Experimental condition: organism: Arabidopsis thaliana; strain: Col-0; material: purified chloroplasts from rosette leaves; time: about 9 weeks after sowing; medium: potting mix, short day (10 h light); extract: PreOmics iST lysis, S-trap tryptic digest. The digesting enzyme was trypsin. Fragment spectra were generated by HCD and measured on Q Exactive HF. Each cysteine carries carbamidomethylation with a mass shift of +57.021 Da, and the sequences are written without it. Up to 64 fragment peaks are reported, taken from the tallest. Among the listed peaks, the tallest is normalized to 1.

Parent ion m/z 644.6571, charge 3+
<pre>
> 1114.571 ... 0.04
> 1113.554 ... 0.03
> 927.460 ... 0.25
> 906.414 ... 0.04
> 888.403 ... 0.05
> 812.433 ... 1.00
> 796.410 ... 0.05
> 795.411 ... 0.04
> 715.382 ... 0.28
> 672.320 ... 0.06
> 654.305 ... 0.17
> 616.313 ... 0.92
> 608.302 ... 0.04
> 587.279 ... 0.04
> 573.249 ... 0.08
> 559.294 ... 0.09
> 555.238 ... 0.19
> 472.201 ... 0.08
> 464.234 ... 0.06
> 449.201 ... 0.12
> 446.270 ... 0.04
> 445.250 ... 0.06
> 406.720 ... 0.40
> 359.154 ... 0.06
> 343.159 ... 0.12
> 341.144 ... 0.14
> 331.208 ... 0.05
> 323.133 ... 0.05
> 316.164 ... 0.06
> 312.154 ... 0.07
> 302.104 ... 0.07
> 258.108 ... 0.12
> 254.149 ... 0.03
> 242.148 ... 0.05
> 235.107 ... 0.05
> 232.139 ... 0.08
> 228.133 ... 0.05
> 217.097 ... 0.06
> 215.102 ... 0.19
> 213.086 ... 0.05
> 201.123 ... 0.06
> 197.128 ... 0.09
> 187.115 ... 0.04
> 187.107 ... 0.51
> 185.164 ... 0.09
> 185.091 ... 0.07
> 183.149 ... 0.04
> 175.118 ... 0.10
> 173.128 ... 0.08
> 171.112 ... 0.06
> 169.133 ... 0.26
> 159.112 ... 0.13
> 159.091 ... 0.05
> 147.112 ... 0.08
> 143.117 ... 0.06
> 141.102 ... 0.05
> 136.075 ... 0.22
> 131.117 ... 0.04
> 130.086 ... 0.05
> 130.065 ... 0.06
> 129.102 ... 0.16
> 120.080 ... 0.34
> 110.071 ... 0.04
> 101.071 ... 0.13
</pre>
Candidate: DVQETVFSVDPVGNNVGR - 0.90
Mods: none | Molecular formula: C82H130N24O30 | Calculated monoisotopic mass: 1930.9385 Da | Share of listed intensity explained: 80% | Bond coverage: 16 of 17 | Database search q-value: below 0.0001 | Precursor neutral mass: 1930.949 Da
Peak assignments:
y(1): 175.118
y(2): 232.139
y(3): 331.208
y(4): 445.250
y(5): 559.294
y(6): 616.313
y(7): 715.382
y(8): 812.433
y(8)(2+): 406.720
y(9): 927.460
y(9)(2+): 464.234
y(11): 1113.554
b(2): 215.102
b(3): 343.159
b(4): 472.201
b(5): 573.249
b(6): 672.320
b(8): 906.414
b(5)-18: 555.238
b(6)-18: 654.305
b(8)-18: 888.403
a(2): 187.107
PV-28 internal: 169.133
TV-28 internal: 173.128
DP-28 internal: 185.091
PV internal: 197.128
TV internal: 201.123
DP internal: 213.086
FS-18 internal: 217.097
VQ internal: 228.133
FS internal: 235.107
PVG internal: 254.149
QE internal: 258.108
VDP internal: 312.154
QET-18 internal: 341.144
QET internal: 359.154
FSVD internal: 449.201
imm(Q): 101.071
imm(F): 120.080